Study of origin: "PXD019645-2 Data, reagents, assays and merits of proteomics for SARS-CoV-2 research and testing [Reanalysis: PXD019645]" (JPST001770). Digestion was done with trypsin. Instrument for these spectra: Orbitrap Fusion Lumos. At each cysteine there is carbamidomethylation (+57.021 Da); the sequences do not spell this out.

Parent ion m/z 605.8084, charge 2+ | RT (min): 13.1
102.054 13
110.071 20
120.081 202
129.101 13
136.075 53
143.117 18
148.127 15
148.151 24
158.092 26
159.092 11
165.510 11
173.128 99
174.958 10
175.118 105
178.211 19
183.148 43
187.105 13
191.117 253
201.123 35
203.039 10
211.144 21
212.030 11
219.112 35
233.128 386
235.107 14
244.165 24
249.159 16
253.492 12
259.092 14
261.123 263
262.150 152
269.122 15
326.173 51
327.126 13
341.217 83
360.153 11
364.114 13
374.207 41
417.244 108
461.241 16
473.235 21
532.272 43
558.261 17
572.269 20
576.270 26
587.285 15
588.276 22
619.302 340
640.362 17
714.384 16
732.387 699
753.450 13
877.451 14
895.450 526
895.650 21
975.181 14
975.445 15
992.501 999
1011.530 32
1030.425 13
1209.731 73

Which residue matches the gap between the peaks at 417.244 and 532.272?
Observed difference: 115.028. Matching residue: aspartate (D). Residue mass: 115.027.

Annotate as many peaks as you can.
{"175.118": "y1 +R", "417.244": "y3 +LE", "532.272": "y4 +D", "619.302": "y5 +S", "732.387": "y6 +L", "895.450": "y7 +Y", "992.501": "y8 +P", "219.112": "b2 +AF", "158.092": "y1-NH3", "191.117": "a2", "173.128": "internal LS-CO", "201.123": "internal LS", "233.128": "internal PY-CO", "261.123": "internal PY", "374.207": "internal PYL", "461.241": "internal PYLS", "102.054": "imm. E", "120.081": "imm. F", "136.075": "imm. Y"}

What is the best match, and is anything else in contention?
AFPYLSDLER
Est. probability: 99%

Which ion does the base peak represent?
The signal at m/z 992.501 corresponds to y8, namely the last 8 residues (PYLSDLER), charge 1+.

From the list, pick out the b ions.
b2.

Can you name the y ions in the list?
y1, y3, y4, y5, y6, y7 and y8.